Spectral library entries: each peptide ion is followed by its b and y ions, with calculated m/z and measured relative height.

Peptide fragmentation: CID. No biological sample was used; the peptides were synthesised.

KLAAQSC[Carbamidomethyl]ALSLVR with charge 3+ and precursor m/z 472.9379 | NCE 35
m/z 137.597 I 17 <y2++>
m/z 157.115 I 548 <b3++>
m/z 175.119 I 2462 <y1>
m/z 194.139 I 154 <y3++>
m/z 237.655 I 908 <y4++>
m/z 242.186 I 571 <b2>
m/z 274.187 I 4675 <y2>
m/z 294.197 I 3560 <y5++>
m/z 300.179 I 1289 <b6++>
m/z 313.223 I 735 <b3>
m/z 329.716 I 886 <y6++>
m/z 380.195 I 2314 <b7++>
m/z 384.261 I 3254 <b4>
m/z 387.271 I 5571 <y3>
m/z 409.731 I 959 <y7++>
m/z 415.713 I 10000 <b8++>
m/z 474.303 I 326 <y4>
m/z 512.319 I 2935 <b5>
m/z 515.771 I 3650 <b10++>
m/z 517.277 I 803 <y9++>
m/z 552.795 I 887 <y10++>
m/z 572.313 I 8647 <b11++>
m/z 587.388 I 7861 <y5>
m/z 588.314 I 3601 <y11++>
m/z 599.351 I 1039 <b6>
m/z 621.847 I 2546 <b12++>
m/z 658.425 I 4253 <y6>
m/z 759.382 I 1749 <b7>
m/z 818.455 I 521 <y7>
m/z 830.419 I 3684 <b8>
m/z 905.487 I 173 <y8>
m/z 943.503 I 626 <b9>
m/z 1143.619 I 26 <b11>

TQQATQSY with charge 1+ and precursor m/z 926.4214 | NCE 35
m/z 358.172 I 1239 <b3>
m/z 397.172 I 533 <y3>
m/z 429.209 I 5171 <b4>
m/z 498.219 I 1674 <y4>
m/z 530.257 I 4805 <b5>
m/z 569.257 I 1676 <y5>
m/z 658.315 I 10000 <b6>
m/z 697.315 I 7549 <y6>
m/z 745.348 I 9067 <b7>
m/z 825.374 I 106 <y7>

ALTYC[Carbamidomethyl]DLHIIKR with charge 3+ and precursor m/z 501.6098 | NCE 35
m/z 152.111 I 23 <y2++>
m/z 175.119 I 334 <y1>
m/z 185.128 I 2141 <b2>
m/z 265.195 I 375 <y4++>
m/z 286.176 I 981 <b3>
m/z 303.214 I 107 <y2>
m/z 333.724 I 457 <y5++>
m/z 390.266 I 10000 <y6++>
m/z 416.298 I 605 <y3>
m/z 447.780 I 381 <y7++>
m/z 449.239 I 141 <b4>
m/z 487.724 I 197 <b8++>
m/z 527.795 I 3228 <y8++>
m/z 529.382 I 795 <y4>
m/z 544.266 I 52 <b9++>
m/z 600.808 I 109 <b10++>
m/z 609.270 I 9785 <b5>
m/z 609.327 I 9785 <y9++>
m/z 664.855 I 477 <b11++>
m/z 666.441 I 154 <y5>
m/z 716.392 I 752 <y11++>
m/z 724.297 I 253 <b6>
m/z 779.525 I 148 <y6>
m/z 837.381 I 39 <b7>
m/z 894.552 I 55 <y7>
m/z 974.440 I 42 <b8>
m/z 1054.583 I 27 <y8>
m/z 1087.524 I 14 <b9>
m/z 1200.608 I 24 <b10>

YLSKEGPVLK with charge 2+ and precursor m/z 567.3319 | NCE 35
m/z 260.197 I 873 <y2>
m/z 277.155 I 1541 <b2>
m/z 311.166 I 8 <b5++>
m/z 339.676 I 117 <b6++>
m/z 359.265 I 79 <y3>
m/z 364.187 I 625 <b3>
m/z 385.742 I 182 <y7++>
m/z 388.203 I 34 <b7++>
m/z 429.258 I 4863 <y8++>
m/z 437.737 I 36 <b8++>
m/z 456.318 I 586 <y4>
m/z 485.800 I 1351 <y9++>
m/z 492.282 I 409 <b4>
m/z 494.279 I 65 <b9++>
m/z 513.340 I 2942 <y5>
m/z 621.324 I 1223 <b5>
m/z 642.382 I 3726 <y6>
m/z 678.346 I 293 <b6>
m/z 770.477 I 1776 <y7>
m/z 775.398 I 18 <b7>
m/z 857.509 I 10000 <y8>
m/z 874.467 I 1652 <b8>
m/z 970.593 I 341 <y9>
m/z 987.551 I 2207 <b9>

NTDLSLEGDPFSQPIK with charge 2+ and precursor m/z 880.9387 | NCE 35
m/z 260.197 I 36 <y2>
m/z 331.125 I 591 <b3>
m/z 357.250 I 2834 <y3>
m/z 444.209 I 730 <b4>
m/z 466.248 I 25 <y8++>
m/z 485.308 I 603 <y4>
m/z 531.241 I 763 <b5>
m/z 559.280 I 75 <y10++>
m/z 572.340 I 1067 <y5>
m/z 644.325 I 954 <b6>
m/z 659.338 I 158 <y12++>
m/z 715.880 I 215 <y13++>
m/z 719.409 I 258 <y6>
m/z 773.368 I 2998 <b7>
m/z 773.393 I 2998 <y14++>
m/z 816.461 I 7031 <y7>
m/z 823.917 I 287 <y15++>
m/z 830.389 I 821 <b8>
m/z 931.488 I 2258 <y8>
m/z 945.416 I 3274 <b9>
m/z 988.510 I 10000 <y9>
m/z 1042.469 I 76 <b10>
m/z 1117.552 I 5952 <y10>
m/z 1189.537 I 1022 <b11>
m/z 1230.636 I 2654 <y11>
m/z 1276.569 I 850 <b12>
m/z 1317.668 I 3811 <y12>
m/z 1404.628 I 4192 <b13>
m/z 1430.753 I 546 <y13>
m/z 1501.681 I 106 <b14>
m/z 1545.780 I 294 <y14>
m/z 1614.765 I 1101 <b15>

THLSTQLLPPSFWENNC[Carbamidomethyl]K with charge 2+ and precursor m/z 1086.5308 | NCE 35
m/z 352.198 I 137 <b3>
m/z 421.186 I 89 <y3>
m/z 439.230 I 43 <b4>
m/z 496.282 I 71 <b9++>
m/z 535.229 I 246 <y4>
m/z 540.278 I 88 <b5>
m/z 544.809 I 34 <b10++>
m/z 588.325 I 162 <b11++>
m/z 591.256 I 15 <y9++>
m/z 639.782 I 17 <y10++>
m/z 664.272 I 116 <y5>
m/z 668.336 I 254 <b6>
m/z 696.324 I 12 <y11++>
m/z 781.420 I 1185 <b7>
m/z 850.351 I 378 <y6>
m/z 867.419 I 103 <y14++>
m/z 876.441 I 1301 <b15++>
m/z 894.504 I 6694 <b8>
m/z 910.935 I 105 <y15++>
m/z 933.463 I 23 <b16++>
m/z 967.477 I 41 <y16++>
m/z 991.557 I 190 <b9>
m/z 997.420 I 191 <y7>
m/z 1013.478 I 93 <b17++>
m/z 1036.007 I 24 <y17++>
m/z 1175.642 I 32 <b11>
m/z 1181.504 I 301 <y9>
m/z 1278.557 I 10000 <y10>
m/z 1322.710 I 144 <b12>
m/z 1391.641 I 737 <y11>
m/z 1504.725 I 357 <y12>
m/z 1508.790 I 43 <b13>
m/z 1632.784 I 133 <y13>
m/z 1637.832 I 158 <b14>
m/z 1733.832 I 97 <y14>
m/z 1751.875 I 31 <b15>
m/z 1820.864 I 205 <y15>
m/z 1865.918 I 45 <b16>
m/z 1933.948 I 87 <y16>

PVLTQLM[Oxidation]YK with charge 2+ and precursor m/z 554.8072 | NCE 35
m/z 197.128 I 2423 <b2>
m/z 285.651 I 3 <y4++>
m/z 310.176 I 2032 <y2>
m/z 310.213 I 2032 <b3>
m/z 349.681 I 15 <y5++>
m/z 400.205 I 40 <y6++>
m/z 411.260 I 518 <b4>
m/z 457.212 I 1247 <y3>
m/z 506.281 I 198 <y8++>
m/z 539.319 I 673 <b5>
m/z 570.296 I 1394 <y4>
m/z 652.403 I 442 <b6>
m/z 698.354 I 1506 <y5>
m/z 799.402 I 5659 <y6>
m/z 799.438 I 5659 <b7>
m/z 912.486 I 10000 <y7>
m/z 962.502 I 316 <b8>
m/z 1011.554 I 652 <y8>

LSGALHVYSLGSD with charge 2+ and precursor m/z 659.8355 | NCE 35
m/z 201.123 I 213 <b2>
m/z 221.077 I 1210 <y2>
m/z 258.145 I 310 <b3>
m/z 278.098 I 2900 <y3>
m/z 290.166 I 15 <b6++>
m/z 329.182 I 308 <b4>
m/z 339.700 I 8 <b7++>
m/z 391.182 I 1523 <y4>
m/z 421.232 I 94 <b8++>
m/z 439.206 I 9 <y8++>
m/z 442.266 I 459 <b5>
m/z 478.214 I 3901 <y5>
m/z 521.290 I 259 <b10++>
m/z 531.267 I 123 <y10++>
m/z 549.801 I 983 <b11++>
m/z 559.777 I 560 <y11++>
m/z 579.325 I 3147 <b6>
m/z 593.317 I 3525 <b12++>
m/z 603.293 I 531 <y12++>
m/z 641.278 I 3521 <y6>
m/z 678.393 I 2424 <b7>
m/z 740.346 I 898 <y7>
m/z 841.457 I 8169 <b8>
m/z 877.405 I 1127 <y8>
m/z 928.489 I 4060 <b9>
m/z 990.489 I 737 <y9>
m/z 1041.573 I 10000 <b10>
m/z 1061.526 I 92 <y10>
m/z 1098.594 I 4680 <b11>
m/z 1118.548 I 1226 <y11>
m/z 1185.626 I 141 <b12>
m/z 1205.580 I 187 <y12>

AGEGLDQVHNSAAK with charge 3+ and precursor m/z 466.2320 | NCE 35
m/z 145.097 I 5 <y3++>
m/z 147.113 I 21 <y1>
m/z 218.150 I 55 <y2>
m/z 245.635 I 46 <y5++>
m/z 258.108 I 608 <b3>
m/z 289.187 I 17 <y3>
m/z 314.164 I 377 <y6++>
m/z 315.130 I 239 <b4>
m/z 363.698 I 512 <y7++>
m/z 376.219 I 37 <y4>
m/z 427.728 I 1200 <y8++>
m/z 428.214 I 1200 <b5>
m/z 454.217 I 283 <b9++>
m/z 485.241 I 2957 <y9++>
m/z 490.262 I 142 <y5>
m/z 511.239 I 45 <b10++>
m/z 541.783 I 1396 <y10++>
m/z 543.241 I 258 <b6>
m/z 554.755 I 61 <b11++>
m/z 570.294 I 10000 <y11++>
m/z 590.273 I 98 <b12++>
m/z 625.792 I 1949 <b13++>
m/z 627.321 I 454 <y6>
m/z 634.815 I 3843 <y12++>
m/z 663.326 I 4470 <y13++>
m/z 671.299 I 75 <b7>
m/z 726.389 I 32 <y7>
m/z 770.368 I 38 <b8>
m/z 854.448 I 24 <y8>
m/z 969.475 I 23 <y9>
m/z 1179.539 I 22 <b12>